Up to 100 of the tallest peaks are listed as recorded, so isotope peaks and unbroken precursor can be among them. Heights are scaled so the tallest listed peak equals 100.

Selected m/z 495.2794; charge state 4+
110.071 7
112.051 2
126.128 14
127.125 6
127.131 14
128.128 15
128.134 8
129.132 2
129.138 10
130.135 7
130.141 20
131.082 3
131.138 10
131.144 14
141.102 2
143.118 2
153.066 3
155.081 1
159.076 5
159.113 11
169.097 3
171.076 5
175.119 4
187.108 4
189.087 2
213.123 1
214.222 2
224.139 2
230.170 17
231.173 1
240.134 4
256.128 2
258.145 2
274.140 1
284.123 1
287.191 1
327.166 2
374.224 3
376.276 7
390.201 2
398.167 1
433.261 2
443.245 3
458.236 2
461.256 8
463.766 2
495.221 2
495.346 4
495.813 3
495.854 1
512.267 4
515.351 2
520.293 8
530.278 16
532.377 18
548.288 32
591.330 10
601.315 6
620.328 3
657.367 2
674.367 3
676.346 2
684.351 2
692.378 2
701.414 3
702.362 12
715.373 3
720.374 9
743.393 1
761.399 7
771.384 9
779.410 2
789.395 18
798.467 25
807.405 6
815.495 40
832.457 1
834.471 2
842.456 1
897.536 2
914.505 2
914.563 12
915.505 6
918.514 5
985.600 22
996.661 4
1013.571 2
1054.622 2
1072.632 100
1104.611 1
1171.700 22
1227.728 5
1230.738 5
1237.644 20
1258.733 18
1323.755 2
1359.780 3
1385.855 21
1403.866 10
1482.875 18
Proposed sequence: [+229.1629]-GSSSATSVSAVPADRK[+229.1629] (very strong)
Modified residues: a TMT 6/10/11-plex tag on the N-terminus and a TMT 6/10/11-plex tag on K16
Monoisotopic mass: 1977.0897 Da
Error: -0.6 ppm
Explained intensity: 75%
Bond coverage: 13 of 15
Source protein: Zinc finger protein 185 (ZNF185, O15231)
Residues whose order the peaks leave open: P12-D14
Annotated peaks: 126.128: tag reporter, 127.125: tag reporter, 127.131: tag reporter, 128.128: tag reporter, 128.134: tag reporter, 129.132: tag reporter, 129.138: tag reporter, 130.135: tag reporter, 130.141: tag reporter, 131.082: int SA-CO, 131.138: tag reporter, 131.144: tag reporter, 141.102: int PA-CO, 159.076: int SA, 159.113: int SV-CO, 169.097: int PA, 171.076: int TS-H2O, 187.108: int SV, 189.087: int TS, 230.170: cleaved tag, 231.173: cleaved tag 13C, 240.134: int VSA-H2O, 256.128: int SVS-H2O, 258.145: int VSA, 274.140: int SVS, 284.123: int PAD, 287.191: b1, 374.224: b2, 376.276: y1, 433.261: a3, 443.245: b3-H2O, 461.256: b3, 515.351: y2-NH3, 520.293: a4, 530.278: b4-H2O, 532.377: y2, 548.288: b4, 601.315: b5-H2O, 692.378: a6, 701.414: y4-NH3, 702.362: b6-H2O, 720.374: b6, 779.410: a7, 789.395: b7-H2O, 798.467: y5-NH3, 807.405: b7, 815.495: y5, 897.536: y6-NH3, 914.563: y6, 985.600: y7, 1054.622: y8-H2O, 1072.632: y8, 1171.700: y9, 1258.733: y10, 1359.780: y11

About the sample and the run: The sample was obtained from Homo sapiens. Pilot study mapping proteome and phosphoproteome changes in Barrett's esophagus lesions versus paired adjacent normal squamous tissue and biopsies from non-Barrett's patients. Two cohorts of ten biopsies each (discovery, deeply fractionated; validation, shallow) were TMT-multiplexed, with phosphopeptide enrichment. The sample: material: esophageal biopsy; multiplexed: Barrett's esophagus, paired adjacent normal and non-Barrett's control biopsies. Protease: trypsin. Run on Q Exactive HF-X. Note that fragments of known charge are reported as if singly charged.